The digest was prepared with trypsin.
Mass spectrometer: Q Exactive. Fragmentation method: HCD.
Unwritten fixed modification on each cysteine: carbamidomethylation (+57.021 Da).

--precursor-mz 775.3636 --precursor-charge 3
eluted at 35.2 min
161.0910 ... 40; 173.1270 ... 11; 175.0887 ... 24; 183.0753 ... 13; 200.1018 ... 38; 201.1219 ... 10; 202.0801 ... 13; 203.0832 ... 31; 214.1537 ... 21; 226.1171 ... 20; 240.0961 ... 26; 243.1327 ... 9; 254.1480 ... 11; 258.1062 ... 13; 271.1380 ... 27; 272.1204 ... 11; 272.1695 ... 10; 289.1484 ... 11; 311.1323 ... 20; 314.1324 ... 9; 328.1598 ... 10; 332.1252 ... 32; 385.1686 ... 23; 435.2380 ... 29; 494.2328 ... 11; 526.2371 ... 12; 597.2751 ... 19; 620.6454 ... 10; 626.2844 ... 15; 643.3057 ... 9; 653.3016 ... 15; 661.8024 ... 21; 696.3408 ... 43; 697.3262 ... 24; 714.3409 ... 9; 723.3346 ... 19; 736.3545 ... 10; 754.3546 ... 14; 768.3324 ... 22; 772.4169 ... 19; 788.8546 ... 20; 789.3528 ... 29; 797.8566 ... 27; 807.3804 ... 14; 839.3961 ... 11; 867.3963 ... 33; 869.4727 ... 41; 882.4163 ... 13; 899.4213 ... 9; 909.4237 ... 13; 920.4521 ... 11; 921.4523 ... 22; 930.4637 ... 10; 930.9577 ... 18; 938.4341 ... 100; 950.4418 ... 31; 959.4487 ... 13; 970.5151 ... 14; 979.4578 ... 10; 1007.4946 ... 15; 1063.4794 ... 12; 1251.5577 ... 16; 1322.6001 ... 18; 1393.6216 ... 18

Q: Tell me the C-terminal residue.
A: Alanine, i.e. A.

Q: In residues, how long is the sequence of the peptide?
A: The peptide is 23 residues long.

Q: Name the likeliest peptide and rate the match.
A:
* MAEIGEHVAPSEAANSLEQAQAA: 99%

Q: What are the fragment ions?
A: 161.0910 y2, 173.1270 int SL-CO, 175.0887 a2, 200.1018 int QA, 201.1219 int SL, 202.0801 int NS, 203.0832 b2, 240.0961 int EQ-H2O, 243.1327 int EI, 258.1062 int EQ, 271.1380 y3-H2O, 272.1204 y3-NH3, 289.1484 y3, 314.1324 int PSE, 328.1598 int QAQ, 332.1252 b3, 385.1686 int APSE, 626.2844 b12(2+), 661.8024 b13(2+), 697.3262 b14(2+), 768.3324 b7, 788.8546 b16-H2O(2+), 789.3528 b16-H2O(2+) M+1, 797.8566 b16(2+), 867.3963 b8, 938.4341 b9, 1251.5577 b12, 1322.6001 b13, 1393.6216 b14

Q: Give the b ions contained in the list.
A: b2, b3, b7, b8, b9, b12, b13, b14 and b16.

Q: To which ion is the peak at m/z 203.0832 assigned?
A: m/z 203.0832, ion b2, the first 2 residues (MA), charge 1+.

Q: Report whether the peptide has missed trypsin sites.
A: No missed sites.

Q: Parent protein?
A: Multifunctional protein CAD (CAD, P27708), residues 522 to 544.